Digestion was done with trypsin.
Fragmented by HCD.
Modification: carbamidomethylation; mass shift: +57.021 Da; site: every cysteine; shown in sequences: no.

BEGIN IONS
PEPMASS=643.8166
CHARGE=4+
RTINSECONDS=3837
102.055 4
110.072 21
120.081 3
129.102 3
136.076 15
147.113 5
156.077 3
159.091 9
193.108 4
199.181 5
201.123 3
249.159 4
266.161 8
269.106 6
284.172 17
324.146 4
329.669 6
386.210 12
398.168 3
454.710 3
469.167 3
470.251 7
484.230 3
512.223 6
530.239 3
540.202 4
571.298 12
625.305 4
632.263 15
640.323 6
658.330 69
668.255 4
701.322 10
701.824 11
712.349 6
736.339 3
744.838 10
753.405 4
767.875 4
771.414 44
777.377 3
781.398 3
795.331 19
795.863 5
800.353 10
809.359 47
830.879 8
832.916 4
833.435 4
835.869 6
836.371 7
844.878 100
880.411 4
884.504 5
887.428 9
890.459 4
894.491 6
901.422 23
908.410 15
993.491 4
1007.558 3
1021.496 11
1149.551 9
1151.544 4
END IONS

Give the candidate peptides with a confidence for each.
SRDGSEYLIQHDSEAIISTWHK (near certain, 99%)

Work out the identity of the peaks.
844.878 b15²⁺ | 658.330 y5 | 809.359 b14²⁺ | 771.414 y6 | 901.422 b16²⁺ | 110.072 Imm-H | 795.331 b7 | 284.172 y2 | 136.076 Imm-Y | 632.263 b6 | 908.410 b8 | 571.298 y4 | 386.210 y6²⁺ | 701.824 b12²⁺+i | 1021.496 b9 | 800.353 b14-H2O²⁺ | 701.322 b12²⁺ | 744.838 b13²⁺ | 1149.551 b10 | 159.091 Imm-W | 266.161 y2-H2O | 470.251 y3 | 836.371 b15-NH3²⁺ | 712.349 y12²⁺ | 512.223 int STWH | 329.669 y5²⁺ | 640.323 y5-H2O | 835.869 b15-H2O²⁺ | 884.504 y7 | 147.113 y1 | 102.055 Imm-E | 880.411 a8 | 753.405 y6-H2O | 832.916 y14²⁺ | 324.146 int WH | 201.123 int IS | 454.710 b8²⁺ | 469.167 int HDSE | 129.102 y1-H2O | 398.168 b7²⁺

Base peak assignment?
m/z 844.878 is identified as b15²⁺, representing the first 15 residues (SRDGSEYLIQHDSEA), charge 2+.

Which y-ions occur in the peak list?
y1, y2, y3, y4, y5, y6, y7, y12 and y14.

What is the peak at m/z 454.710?
You are looking at b8²⁺ at m/z 454.710, which corresponds to the first 8 residues (SRDGSEYL), charge 2+.